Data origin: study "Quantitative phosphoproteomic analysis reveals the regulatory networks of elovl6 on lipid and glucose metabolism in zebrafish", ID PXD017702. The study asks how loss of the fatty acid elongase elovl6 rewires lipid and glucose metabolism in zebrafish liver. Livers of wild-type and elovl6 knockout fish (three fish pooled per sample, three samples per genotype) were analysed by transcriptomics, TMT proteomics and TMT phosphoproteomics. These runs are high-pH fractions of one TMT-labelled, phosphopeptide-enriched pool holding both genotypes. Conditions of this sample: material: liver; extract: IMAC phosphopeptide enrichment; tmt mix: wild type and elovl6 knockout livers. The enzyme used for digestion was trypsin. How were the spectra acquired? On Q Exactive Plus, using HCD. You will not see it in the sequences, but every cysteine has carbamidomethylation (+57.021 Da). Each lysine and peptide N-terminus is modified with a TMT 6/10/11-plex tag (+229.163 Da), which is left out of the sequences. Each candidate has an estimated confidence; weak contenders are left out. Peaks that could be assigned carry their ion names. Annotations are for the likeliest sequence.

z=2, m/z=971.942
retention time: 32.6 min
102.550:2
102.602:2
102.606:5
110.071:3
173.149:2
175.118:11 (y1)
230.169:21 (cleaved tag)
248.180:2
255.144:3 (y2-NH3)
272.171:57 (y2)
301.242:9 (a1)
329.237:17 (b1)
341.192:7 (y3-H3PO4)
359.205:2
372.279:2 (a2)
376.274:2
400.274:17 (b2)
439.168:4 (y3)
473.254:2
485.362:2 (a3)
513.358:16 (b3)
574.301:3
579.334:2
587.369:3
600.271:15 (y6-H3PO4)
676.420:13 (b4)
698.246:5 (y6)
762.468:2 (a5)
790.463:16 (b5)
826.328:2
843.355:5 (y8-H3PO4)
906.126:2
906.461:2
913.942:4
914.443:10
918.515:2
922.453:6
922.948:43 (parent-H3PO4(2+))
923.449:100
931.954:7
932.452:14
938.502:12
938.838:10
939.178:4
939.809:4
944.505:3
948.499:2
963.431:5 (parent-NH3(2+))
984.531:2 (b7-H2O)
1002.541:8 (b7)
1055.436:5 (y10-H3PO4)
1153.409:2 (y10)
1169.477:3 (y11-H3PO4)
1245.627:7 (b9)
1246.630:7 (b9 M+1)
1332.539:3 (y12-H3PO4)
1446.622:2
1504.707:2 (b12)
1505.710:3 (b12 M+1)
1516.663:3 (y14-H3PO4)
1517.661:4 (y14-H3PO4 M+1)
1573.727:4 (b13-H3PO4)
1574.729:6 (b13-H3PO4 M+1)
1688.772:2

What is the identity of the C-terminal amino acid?
The residue is arginine (R).

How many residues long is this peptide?
The peptide has 15 residues.

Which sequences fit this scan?
  VALYNPDQDGSDS(ph)PR [very high]

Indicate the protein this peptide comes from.
Forkhead box J3 (foxj3, A0A2R8Q307), residues 195 to 209.

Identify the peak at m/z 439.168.
The m/z 439.168 peak is y3, meaning the last 3 residues (SPR), charge 1+.

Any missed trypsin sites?
No missed cleavages.

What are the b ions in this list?
b1, b2, b3, b4, b5, b7, b9 and b12.